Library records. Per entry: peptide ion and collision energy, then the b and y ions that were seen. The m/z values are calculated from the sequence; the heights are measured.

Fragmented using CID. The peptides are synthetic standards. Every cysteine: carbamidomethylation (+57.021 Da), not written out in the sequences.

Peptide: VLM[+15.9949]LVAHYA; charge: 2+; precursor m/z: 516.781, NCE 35
943.507 4 b_8, 933.486 4 y_8, 820.402 100 y_7, 780.444 35 b_7, 673.367 89 y_6, 643.385 20 b_6, 572.348 56 b_5, 560.283 54 y_5
473.279 38 b_4, 472.257 42 b_8^2, 467.247 31 y_8^2, 461.214 93 y_4, 410.705 56 y_7^2, 390.177 35 y_3, 360.195 53 b_3, 253.118 15 y_2
213.160 26 b_2

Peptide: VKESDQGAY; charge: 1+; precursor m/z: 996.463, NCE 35
897.395 8 y_8, 815.389 100 b_8, 769.300 9 y_7, 744.352 19 b_7, 687.331 28 b_6, 640.257 4 y_6, 559.272 52 b_5, 553.225 9 y_5
444.245 4 b_4, 438.198 3 y_4, 357.213 5 b_3, 310.140 2 y_3

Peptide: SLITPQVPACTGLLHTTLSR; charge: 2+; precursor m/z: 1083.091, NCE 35
1991.063 2 b_19, 1904.031 1 b_18, 1851.974 1 y_17, 1790.947 2 b_17, 1750.927 15 y_16, 1689.899 2 b_16, 1653.874 2 y_15, 1588.852 4 b_15
1525.816 7 y_14, 1451.793 3 b_14, 1426.747 100 y_13, 1338.709 3 b_13, 1329.694 3 y_12, 1258.657 5 y_11, 1225.625 1 b_12, 1168.603 1 b_11
1098.627 4 y_10, 1067.555 3 b_10, 1039.575 7 y_19^2, 997.579 7 y_9, 983.033 7 y_18^2, 940.557 3 y_8, 926.491 26 y_17^2, 907.525 3 b_9
895.977 1 b_17^2, 875.967 88 y_16^2, 845.453 2 b_16^2, 836.488 3 b_8, 827.473 8 y_7, 794.929 1 b_15^2, 763.411 6 y_14^2, 739.435 9 b_7
714.389 11 y_6, 713.877 6 y_13^2, 665.351 1 y_12^2, 640.366 1 b_6, 577.330 6 y_5, 476.283 3 y_4, 415.255 2 b_4

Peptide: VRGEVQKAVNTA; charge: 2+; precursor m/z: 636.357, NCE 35
1081.611 3 b_10, 1016.537 7 y_10, 967.568 100 b_9, 868.500 41 b_8, 830.473 7 y_8, 797.463 69 b_7, 731.405 4 y_7, 669.368 48 b_6
603.346 17 y_6, 591.833 61 b_11^2, 586.823 9 y_11^2, 541.309 57 b_5, 508.772 1 y_10^2, 484.288 55 b_9^2, 475.251 4 y_5, 442.241 13 b_4
434.754 17 b_8^2, 415.740 3 y_8^2, 404.214 4 y_4, 399.235 8 b_7^2, 305.146 8 y_3, 256.177 5 b_2

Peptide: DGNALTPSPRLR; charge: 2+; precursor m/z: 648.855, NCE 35
1122.590 3 b_11, 826.489 4 y_7, 725.442 10 y_6, 591.341 100 y_11^2, 572.267 1 b_6, 562.830 1 y_10^2, 541.357 1 y_4, 505.809 1 y_9^2
470.290 1 y_8^2, 413.748 3 y_7^2, 363.224 2 y_6^2, 358.136 2 b_4, 287.099 1 b_3

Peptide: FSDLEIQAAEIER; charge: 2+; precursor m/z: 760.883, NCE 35
1346.647 8 b_12, 1286.659 6 y_11, 1217.605 12 b_11, 1171.632 8 y_10, 1104.521 17 b_10, 1058.548 48 y_9, 975.478 30 b_9, 929.505 81 y_8
904.441 26 b_8, 833.404 23 b_7, 816.421 100 y_7, 705.345 44 b_6, 688.362 70 y_6, 687.349 14 y_12^2, 643.833 4 y_11^2, 617.325 54 y_5
592.261 37 b_5, 586.320 2 y_10^2, 546.288 54 y_4, 463.219 9 b_4, 417.246 22 y_3, 408.714 1 y_7^2, 350.135 11 b_3, 304.162 10 y_2

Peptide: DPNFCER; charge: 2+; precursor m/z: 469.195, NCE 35
763.272 7 b_6, 725.304 61 y_5, 634.229 9 b_5, 611.261 77 y_4, 474.198 2 b_4, 464.192 76 y_3, 411.682 100 y_6^2, 363.155 37 y_5^2
327.130 20 b_3, 306.134 3 y_4^2, 304.162 20 y_2, 213.087 20 b_2, 175.119 21 y_1

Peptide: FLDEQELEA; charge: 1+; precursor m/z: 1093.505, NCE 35
1004.457 100 b_8, 875.415 55 b_7, 833.352 1 y_7, 762.330 26 b_6, 633.288 8 b_5, 589.283 3 y_5, 505.229 4 b_4, 376.187 3 b_3

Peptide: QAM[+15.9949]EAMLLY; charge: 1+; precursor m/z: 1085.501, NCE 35
904.427 100 b_8, 886.405 15 y_7, 791.343 39 b_7, 739.370 2 y_6, 678.259 9 b_6, 547.218 3 b_5, 476.181 1 b_4

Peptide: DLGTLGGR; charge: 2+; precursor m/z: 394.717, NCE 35
560.315 100 y_6, 557.293 2 b_6, 503.294 8 y_5, 500.271 14 b_5, 402.246 27 y_4, 387.187 23 b_4, 337.203 2 y_7^2, 289.162 29 y_3
286.140 6 b_3, 232.140 2 y_2, 229.118 38 b_2, 201.627 46 y_4^2

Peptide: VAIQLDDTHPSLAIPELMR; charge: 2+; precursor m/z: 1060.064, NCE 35
1945.010 2 b_18, 1813.969 2 b_17, 1707.873 5 y_15, 1700.885 3 b_16, 1594.789 8 y_14, 1571.843 2 b_15, 1479.762 10 y_13, 1474.790 52 b_14
1364.735 27 y_12, 1361.706 14 b_13, 1290.669 9 b_12, 1263.688 23 y_11, 1177.585 1 b_11, 1126.629 100 y_10, 1029.576 7 y_9, 1010.530 2 y_18^2
993.500 40 b_9, 975.012 21 y_17^2, 942.544 3 y_8, 918.470 4 y_16^2, 856.441 5 b_8, 854.440 3 y_15^2, 829.460 14 y_7, 797.898 2 y_14^2
758.423 14 y_6, 755.393 6 b_7, 740.385 3 y_13^2, 645.339 54 y_5, 640.366 3 b_6, 632.348 3 y_11^2, 525.340 3 b_5, 419.243 4 y_3
412.255 1 b_4

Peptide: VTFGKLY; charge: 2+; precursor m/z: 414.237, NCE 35
728.398 9 y_6, 646.392 5 b_6, 627.350 100 y_5, 533.308 1 b_5, 480.282 11 y_4, 405.213 61 b_4, 364.703 4 y_6^2, 348.192 3 b_3
323.700 2 b_6^2, 314.179 4 y_5^2, 201.123 38 b_2, 182.081 3 y_1